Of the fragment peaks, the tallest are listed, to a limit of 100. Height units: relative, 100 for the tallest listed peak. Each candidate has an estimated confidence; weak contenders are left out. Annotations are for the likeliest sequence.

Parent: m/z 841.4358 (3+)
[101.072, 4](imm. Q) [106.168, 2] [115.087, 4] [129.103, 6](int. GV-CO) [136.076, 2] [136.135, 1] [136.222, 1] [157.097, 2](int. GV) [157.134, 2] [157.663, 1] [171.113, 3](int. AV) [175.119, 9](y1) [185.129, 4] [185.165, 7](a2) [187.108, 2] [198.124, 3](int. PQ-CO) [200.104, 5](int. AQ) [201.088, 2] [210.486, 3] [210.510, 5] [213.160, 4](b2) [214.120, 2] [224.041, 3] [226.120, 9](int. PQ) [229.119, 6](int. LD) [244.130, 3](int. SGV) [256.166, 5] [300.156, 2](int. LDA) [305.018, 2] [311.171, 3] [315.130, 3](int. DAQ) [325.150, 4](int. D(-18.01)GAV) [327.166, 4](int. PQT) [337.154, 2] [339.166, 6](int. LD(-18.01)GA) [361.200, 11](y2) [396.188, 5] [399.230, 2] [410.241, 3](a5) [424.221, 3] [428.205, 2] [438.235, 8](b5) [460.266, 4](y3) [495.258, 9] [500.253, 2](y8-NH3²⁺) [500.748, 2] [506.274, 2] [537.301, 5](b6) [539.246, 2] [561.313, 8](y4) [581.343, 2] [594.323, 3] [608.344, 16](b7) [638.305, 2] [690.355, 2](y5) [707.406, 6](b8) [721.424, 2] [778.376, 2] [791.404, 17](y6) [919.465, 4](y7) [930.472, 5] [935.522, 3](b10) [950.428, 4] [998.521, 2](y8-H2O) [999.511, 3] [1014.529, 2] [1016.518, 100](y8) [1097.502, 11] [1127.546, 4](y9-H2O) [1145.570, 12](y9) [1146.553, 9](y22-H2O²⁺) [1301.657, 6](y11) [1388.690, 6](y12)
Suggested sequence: VLD(-18.01)GAVAVLDAQSGVEPQTETVWR (highly likely)
Modified residues: dehydration on D3; Calculated monoisotopic mass: 2521.2813 Da; Precursor error: +1.7 ppm; Intensity explained: 74%; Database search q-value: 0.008; From protein: Elongation factor G (fusA, P80868); Residues: 98-121; Protein's organism: Bacillus subtilis; Observed mass: 2521.286 Da

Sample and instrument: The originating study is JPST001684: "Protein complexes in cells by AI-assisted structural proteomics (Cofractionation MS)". Sample organism: Bacillus subtilis subsp. subtilis str. 168. B. subtilis 168 cells crosslinked in cell with DSSO or untreated, lysed, native size-exclusion co-fractionation, trypsin digestion, C18 cleanup; label-free LC-MS/MS on Q Exactive HF with Ultimate 3000, 90 min gradient; MaxQuant peak lists. The sample: strain: 168. Digestion was done with trypsin.